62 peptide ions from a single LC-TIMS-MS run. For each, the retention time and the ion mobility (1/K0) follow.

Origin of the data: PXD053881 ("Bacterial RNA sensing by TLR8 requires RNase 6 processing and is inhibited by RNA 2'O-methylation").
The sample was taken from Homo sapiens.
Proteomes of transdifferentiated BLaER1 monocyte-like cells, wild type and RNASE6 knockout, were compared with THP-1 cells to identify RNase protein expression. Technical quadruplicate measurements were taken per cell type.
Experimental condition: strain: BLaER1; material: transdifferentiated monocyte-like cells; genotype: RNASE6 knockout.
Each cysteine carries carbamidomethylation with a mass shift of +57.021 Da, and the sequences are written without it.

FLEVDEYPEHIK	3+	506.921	49.0	0.813
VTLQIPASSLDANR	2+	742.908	59.4	1.000
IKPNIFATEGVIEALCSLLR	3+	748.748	95.1	0.909
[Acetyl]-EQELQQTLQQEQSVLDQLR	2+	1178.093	86.9	1.245
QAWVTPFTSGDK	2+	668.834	56.8	0.945
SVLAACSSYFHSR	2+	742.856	36.7	1.042
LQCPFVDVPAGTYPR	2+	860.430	65.9	1.104
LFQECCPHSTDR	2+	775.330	13.7	1.005
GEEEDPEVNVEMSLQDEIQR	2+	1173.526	73.3	1.241
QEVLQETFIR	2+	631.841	53.7	0.914
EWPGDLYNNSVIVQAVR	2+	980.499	80.5	1.138
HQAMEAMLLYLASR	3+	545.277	80.3	0.862
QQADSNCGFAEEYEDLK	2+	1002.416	51.9	1.136
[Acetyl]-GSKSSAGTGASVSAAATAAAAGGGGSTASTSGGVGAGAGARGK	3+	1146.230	95.4	1.348
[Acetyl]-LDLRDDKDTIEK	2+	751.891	32.5	1.021
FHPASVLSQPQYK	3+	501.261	34.8	0.754
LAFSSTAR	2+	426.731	17.1	0.777
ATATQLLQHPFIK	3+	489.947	54.3	0.776
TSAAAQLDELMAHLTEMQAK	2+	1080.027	86.9	1.312
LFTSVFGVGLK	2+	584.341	78.0	0.901
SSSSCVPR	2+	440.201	5.5	0.770
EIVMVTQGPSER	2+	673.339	33.5	0.947
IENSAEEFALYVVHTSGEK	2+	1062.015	75.7	1.317
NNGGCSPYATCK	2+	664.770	7.6	0.925
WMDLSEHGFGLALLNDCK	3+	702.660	84.5	0.879
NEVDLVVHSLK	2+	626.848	49.9	0.943
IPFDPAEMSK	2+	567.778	51.3	0.864
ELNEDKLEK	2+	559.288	9.0	0.896
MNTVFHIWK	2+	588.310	54.6	0.901
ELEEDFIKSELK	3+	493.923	58.0	0.781
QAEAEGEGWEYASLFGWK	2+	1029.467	85.8	1.164
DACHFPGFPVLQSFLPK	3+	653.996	89.7	0.840
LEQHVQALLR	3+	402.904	32.0	0.778
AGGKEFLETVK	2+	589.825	22.3	0.915
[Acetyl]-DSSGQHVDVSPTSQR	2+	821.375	13.4	1.012
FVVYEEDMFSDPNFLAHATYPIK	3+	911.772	86.1	1.008
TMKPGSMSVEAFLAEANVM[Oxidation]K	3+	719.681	75.0	0.894
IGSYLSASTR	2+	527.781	23.0	0.863
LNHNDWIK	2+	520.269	15.9	0.870
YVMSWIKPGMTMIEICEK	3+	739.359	80.9	0.883
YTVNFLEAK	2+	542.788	53.7	0.881
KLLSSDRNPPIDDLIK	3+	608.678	50.4	0.807
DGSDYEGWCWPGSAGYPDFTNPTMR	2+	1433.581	86.2	1.359
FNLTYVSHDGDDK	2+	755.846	35.3	1.042
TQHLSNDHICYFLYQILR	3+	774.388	82.1	0.918
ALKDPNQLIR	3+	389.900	24.3	0.750
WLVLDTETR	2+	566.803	59.6	0.917
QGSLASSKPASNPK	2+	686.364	6.2	1.017
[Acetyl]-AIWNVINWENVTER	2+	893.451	90.8	1.089
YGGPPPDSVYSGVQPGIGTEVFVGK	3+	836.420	74.5	0.927
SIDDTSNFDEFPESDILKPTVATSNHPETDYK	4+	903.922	71.8	1.036
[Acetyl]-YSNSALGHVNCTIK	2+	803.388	38.2	1.024
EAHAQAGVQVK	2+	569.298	6.3	0.885
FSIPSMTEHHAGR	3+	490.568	31.0	0.776
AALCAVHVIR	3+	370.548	26.5	0.725
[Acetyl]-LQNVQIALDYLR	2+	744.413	86.1	1.002
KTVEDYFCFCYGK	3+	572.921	65.4	0.777
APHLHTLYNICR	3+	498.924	28.1	0.793
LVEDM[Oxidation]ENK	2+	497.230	12.3	0.825
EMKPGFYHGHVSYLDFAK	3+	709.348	51.9	0.944
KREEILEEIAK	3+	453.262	27.1	0.783
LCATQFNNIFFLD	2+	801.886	92.2	1.032